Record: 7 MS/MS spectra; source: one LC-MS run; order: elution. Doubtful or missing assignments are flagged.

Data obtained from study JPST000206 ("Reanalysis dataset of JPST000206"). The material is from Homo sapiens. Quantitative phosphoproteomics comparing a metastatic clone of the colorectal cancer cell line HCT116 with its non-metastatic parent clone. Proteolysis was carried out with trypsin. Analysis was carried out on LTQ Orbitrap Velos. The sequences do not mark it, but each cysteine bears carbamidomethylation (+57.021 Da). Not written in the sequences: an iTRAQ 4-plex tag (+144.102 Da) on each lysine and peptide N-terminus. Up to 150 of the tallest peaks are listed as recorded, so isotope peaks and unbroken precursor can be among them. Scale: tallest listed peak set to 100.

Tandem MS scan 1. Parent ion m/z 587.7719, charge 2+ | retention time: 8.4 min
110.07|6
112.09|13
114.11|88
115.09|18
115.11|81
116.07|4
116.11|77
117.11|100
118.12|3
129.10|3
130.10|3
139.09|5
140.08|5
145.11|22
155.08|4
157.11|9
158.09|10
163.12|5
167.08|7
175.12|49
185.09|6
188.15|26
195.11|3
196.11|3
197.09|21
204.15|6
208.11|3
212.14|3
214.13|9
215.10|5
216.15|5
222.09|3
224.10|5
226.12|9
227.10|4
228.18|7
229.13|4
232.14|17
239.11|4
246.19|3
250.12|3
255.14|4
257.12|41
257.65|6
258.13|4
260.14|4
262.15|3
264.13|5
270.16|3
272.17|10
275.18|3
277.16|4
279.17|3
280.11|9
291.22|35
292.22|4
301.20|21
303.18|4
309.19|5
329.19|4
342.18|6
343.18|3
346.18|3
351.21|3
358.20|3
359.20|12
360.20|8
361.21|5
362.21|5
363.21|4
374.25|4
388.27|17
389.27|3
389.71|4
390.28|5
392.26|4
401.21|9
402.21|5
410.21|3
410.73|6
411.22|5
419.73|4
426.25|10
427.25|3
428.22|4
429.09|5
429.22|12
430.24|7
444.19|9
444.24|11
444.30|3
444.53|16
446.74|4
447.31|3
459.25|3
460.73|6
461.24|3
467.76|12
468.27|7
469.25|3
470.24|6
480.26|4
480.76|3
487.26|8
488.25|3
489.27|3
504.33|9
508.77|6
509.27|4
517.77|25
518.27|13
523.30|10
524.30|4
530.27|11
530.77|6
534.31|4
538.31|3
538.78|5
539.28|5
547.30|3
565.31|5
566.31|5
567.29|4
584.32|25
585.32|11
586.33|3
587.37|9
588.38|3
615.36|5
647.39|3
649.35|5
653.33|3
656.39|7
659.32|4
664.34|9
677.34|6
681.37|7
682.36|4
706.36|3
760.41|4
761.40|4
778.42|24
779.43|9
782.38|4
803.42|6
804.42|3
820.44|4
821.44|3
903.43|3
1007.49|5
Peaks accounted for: 175.12: y1+ +R, 303.18: y3+ +GA, 487.26: y5+ +SP, 232.14: b1+ +S, 157.11: y1-H2O+, 158.09: y1-NH3+, 229.13: y2-NH3+, 469.25: y5-H2O+, 470.24: y5-NH3+, 677.34: b5-H3PO4+, 204.15: a1+, 538.78: p-H3PO4++, 112.09: immonium R-NH3, 145.11: intact tag, 114.11: reporter, 115.11: reporter, 116.11: reporter, 117.11: reporter, 118.12: reporter isotope
Best match: SQT[Phospho]FSPGAR - 50%; alternatively SQTFS[Phospho]PGAR - 10%; alternatively S[Phospho]QTFSPGAR - 10%
The peaks do not settle the modification site.

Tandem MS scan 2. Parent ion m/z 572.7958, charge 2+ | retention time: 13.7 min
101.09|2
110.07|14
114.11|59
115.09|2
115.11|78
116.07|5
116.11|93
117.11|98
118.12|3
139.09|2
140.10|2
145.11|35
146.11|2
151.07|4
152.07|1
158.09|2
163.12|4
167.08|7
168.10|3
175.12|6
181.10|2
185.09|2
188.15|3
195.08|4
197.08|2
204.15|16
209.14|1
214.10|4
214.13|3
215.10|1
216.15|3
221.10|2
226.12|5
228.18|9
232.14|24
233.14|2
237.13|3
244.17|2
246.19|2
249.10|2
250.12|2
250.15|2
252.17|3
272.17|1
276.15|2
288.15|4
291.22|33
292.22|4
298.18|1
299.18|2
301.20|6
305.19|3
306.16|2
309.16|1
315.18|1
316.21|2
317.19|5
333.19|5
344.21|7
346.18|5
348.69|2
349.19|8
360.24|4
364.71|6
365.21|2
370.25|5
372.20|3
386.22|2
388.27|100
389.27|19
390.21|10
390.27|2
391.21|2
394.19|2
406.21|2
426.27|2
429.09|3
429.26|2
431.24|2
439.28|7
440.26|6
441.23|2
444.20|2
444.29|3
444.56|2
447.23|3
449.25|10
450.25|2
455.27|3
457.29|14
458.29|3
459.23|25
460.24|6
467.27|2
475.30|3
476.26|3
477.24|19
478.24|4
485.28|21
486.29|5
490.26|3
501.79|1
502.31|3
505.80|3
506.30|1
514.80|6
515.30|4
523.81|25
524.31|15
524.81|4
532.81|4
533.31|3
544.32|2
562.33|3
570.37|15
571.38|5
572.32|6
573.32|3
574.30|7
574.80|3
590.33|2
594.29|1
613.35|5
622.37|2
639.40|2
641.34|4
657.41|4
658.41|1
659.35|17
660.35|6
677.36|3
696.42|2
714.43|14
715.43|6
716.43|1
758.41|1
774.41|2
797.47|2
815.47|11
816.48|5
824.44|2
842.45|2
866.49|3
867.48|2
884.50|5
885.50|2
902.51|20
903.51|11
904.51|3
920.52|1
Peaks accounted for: 291.22: y1+ +K, 388.27: y2+ +P, 232.14: b1+ +S, 590.33: b5+, 457.29: y3-H3PO4+, 815.47: y7-H3PO4+, 659.35: b6-H3PO4+, 204.15: a1+, 562.33: a5+, 523.81: p-H3PO4++, 145.11: intact tag, 114.11: reporter, 115.11: reporter, 116.11: reporter, 117.11: reporter, 118.12: reporter isotope, 146.11: intact tag isotope, 233.14: b1+ isotope, 292.22: y1+ isotope, 389.27: y2+ isotope, 390.27: y2+ 2nd isotope, 458.29: y3-H3PO4+ isotope, 524.31: p-H3PO4++ isotope, 524.81: p-H3PO4++ 2nd isotope, 660.35: b6-H3PO4+ isotope, 816.48: y7-H3PO4+ isotope
Best match: SISGTS[Phospho]PK - 30%

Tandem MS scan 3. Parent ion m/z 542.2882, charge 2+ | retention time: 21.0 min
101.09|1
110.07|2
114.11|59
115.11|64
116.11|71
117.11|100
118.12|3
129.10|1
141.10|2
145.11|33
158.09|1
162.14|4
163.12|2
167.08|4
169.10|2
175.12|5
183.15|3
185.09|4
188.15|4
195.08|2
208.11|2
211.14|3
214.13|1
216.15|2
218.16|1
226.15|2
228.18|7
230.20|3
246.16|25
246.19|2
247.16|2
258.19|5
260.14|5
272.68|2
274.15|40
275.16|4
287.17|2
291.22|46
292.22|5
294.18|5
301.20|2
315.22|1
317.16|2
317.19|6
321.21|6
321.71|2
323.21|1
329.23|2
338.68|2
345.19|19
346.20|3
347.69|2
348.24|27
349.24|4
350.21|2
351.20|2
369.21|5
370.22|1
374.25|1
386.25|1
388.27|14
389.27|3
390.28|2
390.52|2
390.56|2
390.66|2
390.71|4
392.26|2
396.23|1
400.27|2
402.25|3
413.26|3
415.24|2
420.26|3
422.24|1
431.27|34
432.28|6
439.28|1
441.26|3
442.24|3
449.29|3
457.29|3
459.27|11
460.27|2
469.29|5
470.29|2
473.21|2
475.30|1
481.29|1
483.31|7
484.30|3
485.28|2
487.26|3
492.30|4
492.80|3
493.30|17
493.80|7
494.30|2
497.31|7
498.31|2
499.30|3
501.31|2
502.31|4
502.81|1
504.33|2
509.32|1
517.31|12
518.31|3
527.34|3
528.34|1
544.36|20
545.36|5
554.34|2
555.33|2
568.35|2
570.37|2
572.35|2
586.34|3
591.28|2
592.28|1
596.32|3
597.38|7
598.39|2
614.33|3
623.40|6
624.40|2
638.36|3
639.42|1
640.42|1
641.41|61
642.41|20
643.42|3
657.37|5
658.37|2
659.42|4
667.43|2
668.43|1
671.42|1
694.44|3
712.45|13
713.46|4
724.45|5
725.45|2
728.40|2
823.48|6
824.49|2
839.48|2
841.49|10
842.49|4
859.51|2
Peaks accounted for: 291.22: y1+ +K, 348.24: y2+ +G, 274.15: b1+ +E, 345.19: b2+ +A, 442.24: b3+ +P, 555.33: b4+ +L, 431.27: y3-H3PO4+, 544.36: y4-H3PO4+, 272.68: y4-H3PO4++, 641.41: y5-H3PO4+, 321.21: y5-H3PO4++, 712.45: y6-H3PO4+, 638.36: b5-H3PO4+, 246.16: a1+, 317.19: a2+, 493.30: p-H3PO4++, 141.10: int AP-CO, 169.10: int AP, 183.15: int PL-CO, 211.14: int PL, 145.11: intact tag, 114.11: reporter, 115.11: reporter, 116.11: reporter, 117.11: reporter, 118.12: reporter isotope, 247.16: a1+ isotope, 275.16: b1+ isotope, 292.22: y1+ isotope, 321.71: y5-H3PO4++ isotope, 346.20: b2+ isotope, 349.24: y2+ isotope, 432.28: y3-H3PO4+ isotope, 493.80: p-H3PO4++ isotope, 494.30: p-H3PO4++ 2nd isotope, 545.36: y4-H3PO4+ isotope, 642.41: y5-H3PO4+ isotope, 643.42: y5-H3PO4+ 2nd isotope
Best match: EAPLT[Phospho]GK - 85%
Molecular formula: C39[13C]6H79N10[15N]2O16P | Monoisotopic mass: 1082.5617 Da | Intensity explained: 69%

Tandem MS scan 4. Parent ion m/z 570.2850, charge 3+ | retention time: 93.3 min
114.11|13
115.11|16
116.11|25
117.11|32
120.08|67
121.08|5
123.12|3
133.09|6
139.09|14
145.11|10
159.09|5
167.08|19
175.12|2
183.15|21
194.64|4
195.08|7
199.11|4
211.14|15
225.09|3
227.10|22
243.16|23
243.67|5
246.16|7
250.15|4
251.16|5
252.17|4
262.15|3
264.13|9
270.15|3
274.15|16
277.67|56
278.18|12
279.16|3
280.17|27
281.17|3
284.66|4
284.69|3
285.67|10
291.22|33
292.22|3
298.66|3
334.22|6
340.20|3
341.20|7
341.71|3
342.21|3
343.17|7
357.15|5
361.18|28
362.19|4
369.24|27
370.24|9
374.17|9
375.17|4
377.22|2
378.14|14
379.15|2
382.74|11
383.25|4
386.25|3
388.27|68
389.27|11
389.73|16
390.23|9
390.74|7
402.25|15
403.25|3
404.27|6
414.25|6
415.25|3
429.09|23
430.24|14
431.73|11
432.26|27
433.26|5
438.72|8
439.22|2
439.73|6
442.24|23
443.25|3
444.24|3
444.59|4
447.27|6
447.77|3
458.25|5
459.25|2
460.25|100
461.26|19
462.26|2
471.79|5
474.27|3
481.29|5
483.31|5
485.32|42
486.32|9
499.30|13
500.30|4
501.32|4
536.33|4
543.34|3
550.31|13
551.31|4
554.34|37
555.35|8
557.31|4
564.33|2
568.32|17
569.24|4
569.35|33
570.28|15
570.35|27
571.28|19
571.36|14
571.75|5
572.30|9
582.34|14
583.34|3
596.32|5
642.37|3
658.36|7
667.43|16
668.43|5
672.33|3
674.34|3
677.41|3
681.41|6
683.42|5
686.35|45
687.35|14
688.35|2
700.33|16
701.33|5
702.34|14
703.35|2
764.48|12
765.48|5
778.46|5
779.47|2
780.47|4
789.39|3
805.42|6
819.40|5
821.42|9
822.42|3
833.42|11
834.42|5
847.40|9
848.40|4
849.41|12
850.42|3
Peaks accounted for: none made
Best match: unknown

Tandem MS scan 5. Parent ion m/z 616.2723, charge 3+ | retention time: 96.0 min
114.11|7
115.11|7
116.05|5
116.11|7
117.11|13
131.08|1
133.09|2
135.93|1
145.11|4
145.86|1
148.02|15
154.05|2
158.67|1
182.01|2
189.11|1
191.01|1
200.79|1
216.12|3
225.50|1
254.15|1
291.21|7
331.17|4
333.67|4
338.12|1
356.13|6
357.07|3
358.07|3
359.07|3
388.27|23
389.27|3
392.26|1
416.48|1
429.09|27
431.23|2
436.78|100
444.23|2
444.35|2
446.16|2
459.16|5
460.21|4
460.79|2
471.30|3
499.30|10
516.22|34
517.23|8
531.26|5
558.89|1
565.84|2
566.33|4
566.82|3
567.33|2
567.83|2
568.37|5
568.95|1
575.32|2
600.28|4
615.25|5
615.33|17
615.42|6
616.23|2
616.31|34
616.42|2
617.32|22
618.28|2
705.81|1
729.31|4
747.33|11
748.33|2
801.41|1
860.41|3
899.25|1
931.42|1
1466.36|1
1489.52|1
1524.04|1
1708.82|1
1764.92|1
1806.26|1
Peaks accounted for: none made
Best match: no peptide assigned

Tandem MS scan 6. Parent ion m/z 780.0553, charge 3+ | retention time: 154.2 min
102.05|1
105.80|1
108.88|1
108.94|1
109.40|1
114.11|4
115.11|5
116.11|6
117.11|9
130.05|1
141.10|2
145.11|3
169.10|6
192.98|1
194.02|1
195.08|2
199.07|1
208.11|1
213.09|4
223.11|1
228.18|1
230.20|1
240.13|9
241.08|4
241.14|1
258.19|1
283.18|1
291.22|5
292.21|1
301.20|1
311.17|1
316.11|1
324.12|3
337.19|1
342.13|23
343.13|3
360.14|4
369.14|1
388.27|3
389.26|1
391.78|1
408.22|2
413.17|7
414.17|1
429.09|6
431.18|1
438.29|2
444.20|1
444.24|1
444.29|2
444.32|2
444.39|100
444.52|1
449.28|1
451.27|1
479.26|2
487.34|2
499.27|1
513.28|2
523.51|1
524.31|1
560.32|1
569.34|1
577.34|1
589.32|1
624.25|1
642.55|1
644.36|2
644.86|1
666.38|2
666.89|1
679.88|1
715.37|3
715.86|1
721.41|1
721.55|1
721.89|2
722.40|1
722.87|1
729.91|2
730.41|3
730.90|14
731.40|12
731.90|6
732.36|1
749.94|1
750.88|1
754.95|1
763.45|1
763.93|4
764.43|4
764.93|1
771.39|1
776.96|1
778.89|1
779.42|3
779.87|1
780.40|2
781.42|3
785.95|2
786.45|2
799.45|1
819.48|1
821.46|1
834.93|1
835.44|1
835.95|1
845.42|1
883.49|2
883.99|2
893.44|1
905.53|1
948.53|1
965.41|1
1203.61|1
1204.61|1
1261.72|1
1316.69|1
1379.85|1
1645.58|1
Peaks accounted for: none made
Best match: none found

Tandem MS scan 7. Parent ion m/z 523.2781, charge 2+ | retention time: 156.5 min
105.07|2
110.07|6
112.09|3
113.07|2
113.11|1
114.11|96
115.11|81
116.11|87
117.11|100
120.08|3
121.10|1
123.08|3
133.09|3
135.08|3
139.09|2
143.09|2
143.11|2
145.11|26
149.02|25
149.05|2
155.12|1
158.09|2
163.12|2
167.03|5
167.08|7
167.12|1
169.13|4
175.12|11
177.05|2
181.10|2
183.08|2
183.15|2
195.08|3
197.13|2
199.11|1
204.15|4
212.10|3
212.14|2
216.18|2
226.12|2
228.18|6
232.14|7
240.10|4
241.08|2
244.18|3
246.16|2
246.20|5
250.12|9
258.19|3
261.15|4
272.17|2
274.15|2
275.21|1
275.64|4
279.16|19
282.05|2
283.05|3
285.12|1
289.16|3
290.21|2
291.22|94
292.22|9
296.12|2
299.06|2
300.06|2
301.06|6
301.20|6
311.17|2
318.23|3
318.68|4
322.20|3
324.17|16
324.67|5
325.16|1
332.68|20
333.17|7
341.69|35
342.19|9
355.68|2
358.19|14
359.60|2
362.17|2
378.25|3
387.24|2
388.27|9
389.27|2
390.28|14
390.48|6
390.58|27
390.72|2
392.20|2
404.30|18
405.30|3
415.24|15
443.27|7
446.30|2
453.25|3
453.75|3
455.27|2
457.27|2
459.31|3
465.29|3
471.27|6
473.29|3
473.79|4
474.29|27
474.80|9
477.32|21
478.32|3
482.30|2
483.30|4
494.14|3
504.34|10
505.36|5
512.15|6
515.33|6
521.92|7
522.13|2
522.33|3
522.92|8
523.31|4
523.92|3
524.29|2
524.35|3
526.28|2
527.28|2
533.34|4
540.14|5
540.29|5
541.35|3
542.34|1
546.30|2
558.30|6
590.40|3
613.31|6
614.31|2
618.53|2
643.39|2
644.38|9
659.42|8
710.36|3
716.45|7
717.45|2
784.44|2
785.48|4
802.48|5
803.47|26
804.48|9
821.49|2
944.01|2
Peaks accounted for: none made
Best match: no peptide assigned